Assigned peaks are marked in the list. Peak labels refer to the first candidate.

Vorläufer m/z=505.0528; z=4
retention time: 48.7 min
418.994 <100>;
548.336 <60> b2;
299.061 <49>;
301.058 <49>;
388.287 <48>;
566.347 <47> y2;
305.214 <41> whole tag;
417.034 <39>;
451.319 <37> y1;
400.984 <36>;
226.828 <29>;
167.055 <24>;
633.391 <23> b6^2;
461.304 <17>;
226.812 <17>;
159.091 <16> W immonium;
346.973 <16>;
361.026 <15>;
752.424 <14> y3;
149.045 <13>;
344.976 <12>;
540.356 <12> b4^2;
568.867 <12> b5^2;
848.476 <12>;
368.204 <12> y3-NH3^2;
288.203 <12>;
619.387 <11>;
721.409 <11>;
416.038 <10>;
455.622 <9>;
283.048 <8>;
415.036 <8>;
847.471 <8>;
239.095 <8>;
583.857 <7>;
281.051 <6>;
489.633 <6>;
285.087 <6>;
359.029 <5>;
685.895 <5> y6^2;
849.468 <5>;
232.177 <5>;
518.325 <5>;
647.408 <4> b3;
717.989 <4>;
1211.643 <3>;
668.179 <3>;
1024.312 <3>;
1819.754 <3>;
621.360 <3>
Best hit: DK(tmtpro)VK(tmtpro)GEWDK(tmtpro)
How sure: 0.99
Next best: none
PTMs: a TMTpro tag on K2, a TMTpro tag on K4 and a TMTpro tag on K9 | Formula: C73[13C]21H152N16[15N]6O25 | Theoretical neutral mass: 2016.1826 Da | Precursor error: -0.2 ppm | Explained intensity: 31% | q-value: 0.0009 | Neutral mass: 2016.182 Da | Order not shown by the fragments: D1-K2

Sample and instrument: Protein digestion was performed with trypsin. Mass spectrometer used: Orbitrap Fusion Lumos.